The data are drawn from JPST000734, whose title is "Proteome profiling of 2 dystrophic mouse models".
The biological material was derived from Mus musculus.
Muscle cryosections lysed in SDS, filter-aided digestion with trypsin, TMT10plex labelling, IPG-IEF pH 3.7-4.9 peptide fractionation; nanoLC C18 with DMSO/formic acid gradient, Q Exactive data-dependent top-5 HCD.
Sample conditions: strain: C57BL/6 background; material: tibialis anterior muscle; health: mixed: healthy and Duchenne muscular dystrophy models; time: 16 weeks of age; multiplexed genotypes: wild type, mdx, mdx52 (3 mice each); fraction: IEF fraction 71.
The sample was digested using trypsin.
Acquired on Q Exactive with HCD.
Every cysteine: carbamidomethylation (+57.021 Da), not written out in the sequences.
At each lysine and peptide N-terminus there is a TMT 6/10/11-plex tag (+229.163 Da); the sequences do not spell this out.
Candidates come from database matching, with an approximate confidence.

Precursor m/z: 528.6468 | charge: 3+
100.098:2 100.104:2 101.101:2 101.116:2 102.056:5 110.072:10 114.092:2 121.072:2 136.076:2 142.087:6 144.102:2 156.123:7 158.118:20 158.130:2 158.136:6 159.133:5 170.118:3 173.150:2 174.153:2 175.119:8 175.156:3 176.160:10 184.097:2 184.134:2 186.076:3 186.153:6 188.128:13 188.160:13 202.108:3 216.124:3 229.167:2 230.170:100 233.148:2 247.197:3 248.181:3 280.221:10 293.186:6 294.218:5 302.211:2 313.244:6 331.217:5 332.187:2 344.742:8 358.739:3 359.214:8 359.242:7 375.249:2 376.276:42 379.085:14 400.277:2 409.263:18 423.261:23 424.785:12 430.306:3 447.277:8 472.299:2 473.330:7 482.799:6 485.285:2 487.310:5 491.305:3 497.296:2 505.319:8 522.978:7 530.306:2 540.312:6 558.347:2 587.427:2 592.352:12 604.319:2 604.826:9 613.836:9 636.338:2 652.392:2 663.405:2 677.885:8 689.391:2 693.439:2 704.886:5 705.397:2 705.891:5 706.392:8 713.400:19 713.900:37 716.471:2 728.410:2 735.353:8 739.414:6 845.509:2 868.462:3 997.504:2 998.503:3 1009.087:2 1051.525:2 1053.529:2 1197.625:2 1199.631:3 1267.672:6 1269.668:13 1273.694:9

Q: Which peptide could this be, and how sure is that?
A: KEEFSEK
How sure: very strong, 99%
Also possible: none found

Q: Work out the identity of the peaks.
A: 230.17 cleaved tag | 376.28 y1 | 423.26 b3 2+ | 592.35 y3 | 604.83 b6 2+ | 505.32 y2 | 540.31 b5 2+ | 739.41 y4 | 487.31 y2-H2O | 294.22 b1 2+ | 102.06 immonium E | 868.46 y5 | 358.74 b2 2+ | 716.47 b2 | 997.50 y6 | 845.51 b3 | 587.43 b1